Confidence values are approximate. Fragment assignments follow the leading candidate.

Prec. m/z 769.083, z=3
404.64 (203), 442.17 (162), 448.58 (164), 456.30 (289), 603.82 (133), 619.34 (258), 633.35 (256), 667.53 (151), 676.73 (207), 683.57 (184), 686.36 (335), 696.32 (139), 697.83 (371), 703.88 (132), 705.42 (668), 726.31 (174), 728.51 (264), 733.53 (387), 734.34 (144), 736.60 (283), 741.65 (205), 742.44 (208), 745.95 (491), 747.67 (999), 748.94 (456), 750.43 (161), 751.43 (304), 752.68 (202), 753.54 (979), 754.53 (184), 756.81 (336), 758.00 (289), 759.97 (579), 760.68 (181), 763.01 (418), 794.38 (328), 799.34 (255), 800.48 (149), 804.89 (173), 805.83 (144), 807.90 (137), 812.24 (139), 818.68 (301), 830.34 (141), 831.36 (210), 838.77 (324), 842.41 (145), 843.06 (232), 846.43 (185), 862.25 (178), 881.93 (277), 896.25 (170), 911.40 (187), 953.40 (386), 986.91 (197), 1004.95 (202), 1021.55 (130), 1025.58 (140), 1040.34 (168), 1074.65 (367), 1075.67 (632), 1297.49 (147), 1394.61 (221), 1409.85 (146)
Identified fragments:
m/z 686.36: y8
m/z 799.34: y9 +P[Oxidation]
m/z 953.40: y11 +GP
m/z 1040.34: y12 +S
m/z 1297.49: y15 +P[Oxidation]GS
m/z 1394.61: y16 +P
m/z 697.83: y16(2+)
m/z 726.31: y17(2+) +G
m/z 831.36: y19(2+) +PP[Oxidation]
m/z 741.65: b3 +[TMT6plex]-K[TMT6plex]GP
m/z 911.40: b5 +P[Oxidation]G
m/z 456.30: b5(2+)
m/z 633.35: b9(2+)
m/z 676.73: b10(2+) +S
m/z 1409.85: b11 +G
m/z 705.42: b11(2+)
m/z 838.77: b14(2+) +PP[Oxidation]G
m/z 986.91: b18(2+)
m/z 763.01: parent-18(3+)
m/z 800.48: y9 M+1
Potential peptides:
#1 [TMT6plex]-K[TMT6plex]GPP[Oxidation]GPP[Oxidation]GSSGPP[Oxidation]GPAGATGR, probability 70%
#2 another sequence or form, probability 30%

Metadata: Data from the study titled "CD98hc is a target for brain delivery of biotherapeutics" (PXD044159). Origin (species): Homo sapiens. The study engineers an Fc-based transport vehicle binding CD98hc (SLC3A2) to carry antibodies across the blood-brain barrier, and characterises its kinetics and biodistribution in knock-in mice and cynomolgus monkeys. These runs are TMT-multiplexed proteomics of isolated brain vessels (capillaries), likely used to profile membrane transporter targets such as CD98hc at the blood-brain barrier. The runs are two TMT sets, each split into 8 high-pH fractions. Protease: trypsin. MS2 spectra: CID, acquired on Orbitrap Fusion. Fragment m/z values are accurate only to about 0.5.